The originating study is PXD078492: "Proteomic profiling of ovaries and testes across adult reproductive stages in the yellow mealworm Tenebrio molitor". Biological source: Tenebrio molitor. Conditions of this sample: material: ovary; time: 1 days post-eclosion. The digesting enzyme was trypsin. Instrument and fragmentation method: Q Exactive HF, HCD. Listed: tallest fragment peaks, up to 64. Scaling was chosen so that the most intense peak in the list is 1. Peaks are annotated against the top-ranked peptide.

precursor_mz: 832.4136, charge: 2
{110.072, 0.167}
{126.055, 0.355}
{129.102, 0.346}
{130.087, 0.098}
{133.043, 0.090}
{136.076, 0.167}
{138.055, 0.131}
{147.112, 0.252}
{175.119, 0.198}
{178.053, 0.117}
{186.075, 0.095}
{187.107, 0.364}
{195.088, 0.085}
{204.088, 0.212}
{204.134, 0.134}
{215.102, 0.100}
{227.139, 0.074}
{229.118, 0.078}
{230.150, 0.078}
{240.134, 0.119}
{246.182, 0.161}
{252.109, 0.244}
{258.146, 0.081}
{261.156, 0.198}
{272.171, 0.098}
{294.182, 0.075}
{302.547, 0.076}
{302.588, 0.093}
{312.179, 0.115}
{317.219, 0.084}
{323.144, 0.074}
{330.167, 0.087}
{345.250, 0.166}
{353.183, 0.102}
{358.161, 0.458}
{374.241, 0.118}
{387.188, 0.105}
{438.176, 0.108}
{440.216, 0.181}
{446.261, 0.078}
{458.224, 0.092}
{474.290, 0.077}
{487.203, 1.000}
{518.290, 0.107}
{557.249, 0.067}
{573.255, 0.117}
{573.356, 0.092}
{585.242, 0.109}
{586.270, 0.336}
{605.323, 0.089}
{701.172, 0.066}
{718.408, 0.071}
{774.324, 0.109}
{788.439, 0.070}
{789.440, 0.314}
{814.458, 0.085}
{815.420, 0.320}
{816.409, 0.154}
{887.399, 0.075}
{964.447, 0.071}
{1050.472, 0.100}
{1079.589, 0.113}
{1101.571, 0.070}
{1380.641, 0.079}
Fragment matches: {"110.072": "imm(H)", "129.102": "y1-H2O", "130.087": "y1-NH3", "147.112": "y1", "252.109": "b2", "323.144": "b3", "438.176": "b4", "557.249": "a5", "585.242": "b5", "605.323": "y11-NH3++", "1079.589": "y10", "1380.641": "b13"}
Ranking:
- GH[Carbamidomethyl]ADFPAEAVQSIHK (30%)
- [Carbamidomethyl]-GHADFPAEAVQSIHK (5%)
- another sequence or form (65%)
Too few site-determining ions to place the modification firmly.
Measured neutral mass: 1662.813 Da